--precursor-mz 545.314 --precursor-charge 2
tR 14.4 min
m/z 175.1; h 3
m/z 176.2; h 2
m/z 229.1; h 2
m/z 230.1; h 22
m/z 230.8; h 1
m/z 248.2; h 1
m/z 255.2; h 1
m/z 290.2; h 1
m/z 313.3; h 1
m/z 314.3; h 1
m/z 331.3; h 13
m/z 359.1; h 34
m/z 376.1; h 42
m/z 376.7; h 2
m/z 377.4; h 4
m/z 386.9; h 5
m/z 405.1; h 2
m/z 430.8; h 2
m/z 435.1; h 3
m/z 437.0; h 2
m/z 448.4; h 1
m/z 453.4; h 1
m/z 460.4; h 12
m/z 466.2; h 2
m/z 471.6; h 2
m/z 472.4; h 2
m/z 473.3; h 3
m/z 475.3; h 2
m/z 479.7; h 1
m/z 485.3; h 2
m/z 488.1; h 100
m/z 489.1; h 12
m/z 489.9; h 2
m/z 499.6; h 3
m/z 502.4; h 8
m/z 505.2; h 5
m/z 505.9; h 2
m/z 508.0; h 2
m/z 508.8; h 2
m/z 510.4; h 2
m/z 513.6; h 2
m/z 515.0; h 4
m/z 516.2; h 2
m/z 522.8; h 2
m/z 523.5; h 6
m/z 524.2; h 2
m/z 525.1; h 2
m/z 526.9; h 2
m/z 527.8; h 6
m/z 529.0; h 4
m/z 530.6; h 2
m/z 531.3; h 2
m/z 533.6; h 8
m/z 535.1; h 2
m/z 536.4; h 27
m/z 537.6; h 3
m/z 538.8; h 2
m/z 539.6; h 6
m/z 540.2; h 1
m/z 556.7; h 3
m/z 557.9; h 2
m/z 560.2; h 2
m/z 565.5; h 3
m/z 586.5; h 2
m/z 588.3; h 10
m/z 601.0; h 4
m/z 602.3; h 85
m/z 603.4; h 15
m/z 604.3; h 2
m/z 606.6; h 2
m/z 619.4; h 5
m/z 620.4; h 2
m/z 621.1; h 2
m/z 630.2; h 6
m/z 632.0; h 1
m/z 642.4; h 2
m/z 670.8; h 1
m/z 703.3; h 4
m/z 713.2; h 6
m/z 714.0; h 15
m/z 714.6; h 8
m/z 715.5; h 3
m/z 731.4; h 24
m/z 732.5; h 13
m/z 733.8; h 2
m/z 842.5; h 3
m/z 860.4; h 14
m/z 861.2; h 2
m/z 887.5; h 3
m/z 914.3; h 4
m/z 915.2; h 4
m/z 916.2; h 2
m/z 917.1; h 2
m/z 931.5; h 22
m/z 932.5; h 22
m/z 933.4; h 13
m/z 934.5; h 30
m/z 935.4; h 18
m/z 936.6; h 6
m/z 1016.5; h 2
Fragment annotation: 175.1 y1 +R, 359.1 y3 +AL, 488.1 y4 +E, 331.3 b1 +[TMT6plex]-T, 473.3 b3 +AA, 602.3 b4 +E, 731.4 b5 +E, 713.2 b5-H2O, 703.3 a5, 887.5 a7, 536.4 precursor-H2O++, 489.1 y4 isotope, 603.4 b4 isotope, 732.5 b5 isotope
Call: [TMT6plex]-TAAEEALR, outside chance

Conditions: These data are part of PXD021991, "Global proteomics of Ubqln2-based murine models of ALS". Organisms in this study: Homo sapiens and Mus musculus. Experimental condition: material: hippocampus; tmt channels: Ubqln2 knockout and wild type littermates mixed; method: TMT10-plex SPS-MS3, Orbitrap Fusion; fraction: 4. Digested with trypsin. The method of fragmentation was CID. Expect fragment mass errors of up to 0.5 m/z.